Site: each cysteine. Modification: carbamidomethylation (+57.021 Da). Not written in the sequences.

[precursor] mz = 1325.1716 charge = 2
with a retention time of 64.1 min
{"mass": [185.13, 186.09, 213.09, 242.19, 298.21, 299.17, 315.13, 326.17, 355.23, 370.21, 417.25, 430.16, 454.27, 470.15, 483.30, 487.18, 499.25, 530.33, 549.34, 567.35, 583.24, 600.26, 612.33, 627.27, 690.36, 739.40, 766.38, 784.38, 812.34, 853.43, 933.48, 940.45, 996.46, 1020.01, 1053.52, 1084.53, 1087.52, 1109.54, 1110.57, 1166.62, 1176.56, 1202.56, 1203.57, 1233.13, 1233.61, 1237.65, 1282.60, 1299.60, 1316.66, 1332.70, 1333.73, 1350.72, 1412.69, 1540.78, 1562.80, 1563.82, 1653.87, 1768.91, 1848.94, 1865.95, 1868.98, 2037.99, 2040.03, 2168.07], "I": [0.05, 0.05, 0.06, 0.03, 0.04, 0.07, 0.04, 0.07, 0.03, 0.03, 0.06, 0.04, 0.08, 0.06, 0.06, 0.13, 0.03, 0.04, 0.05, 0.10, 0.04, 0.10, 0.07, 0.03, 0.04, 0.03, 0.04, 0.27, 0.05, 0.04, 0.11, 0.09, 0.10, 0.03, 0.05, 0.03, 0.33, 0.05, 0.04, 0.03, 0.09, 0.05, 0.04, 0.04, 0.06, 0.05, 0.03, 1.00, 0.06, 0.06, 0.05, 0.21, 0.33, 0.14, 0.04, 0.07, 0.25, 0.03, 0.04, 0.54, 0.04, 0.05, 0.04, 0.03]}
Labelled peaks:
  417.25 y3
  530.33 y4
  690.36 y5
  853.43 y6
  940.45 y7
  1087.52 y8
  1202.56 y9
  1299.60 y10
  1412.69 y11
  1540.78 y12
  1653.87 y13
  1768.91 y14
  1865.95 y15
  933.48 y15^2
  2037.99 y17
  1176.56 y20^2
  185.13 b2
  298.21 b3
  355.23 b4
  483.30 b5
  612.33 b6
  784.38 b8
  996.46 b10
  1109.54 b11
  1237.65 b12
  1350.72 b13
  1562.80 b15
  1848.94 y15-NH3
  766.38 b8-H2O
  1332.70 b13-H2O
  1316.66 p-NH3^2
  186.09 int(GQ)
  213.09 int(DP)
  242.19 int(LK)
  299.17 int(IGQ)
  315.13 int(GQE)
  326.17 int(PDL)
  430.16 int(QEGD)
  454.27 int(PDLK)
  567.35 int(PDLKL)
  1563.82 b15 13C
Peptide: ALIGQEGDPDLKLPDFSYCILER
Match confidence: near certain, 99%
Chemical formula: C118H185N29O38S
Theoretical neutral mass: 2648.3156 Da
Mass error: +4.9 ppm
Cleavages seen: 18 of 22
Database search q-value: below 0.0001
Protein match: General transcription factor 3C polypeptide 1 (GTF3C1, Q12789)
Location: 161-183
Species: Homo sapiens
Measured neutral mass: 2648.329 Da
Stretches of unproven order: A1-L2, G7-D8, L21-R23

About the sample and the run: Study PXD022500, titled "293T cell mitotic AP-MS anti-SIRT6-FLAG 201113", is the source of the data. The sample originates from Homo sapiens. Paclitaxel-arrested 293T cells lysed, anti-FLAG immunoprecipitation, SDS-PAGE, in-gel tryptic digestion; nano-LC C18 120 min gradient, Q Exactive HF-X DDA, ion trap CID MS/MS; Sequest HT/Proteome Discoverer and SAINT scoring. The sample: strain: HEK293T; material: cells; treatment: paclitaxel (mitotic arrest); time: mitosis; medium: DMEM with 10% fetal bovine serum; extract: anti-FLAG immunoprecipitation, in-gel digest. Enzyme: trypsin. Fragmentation technique: HCD.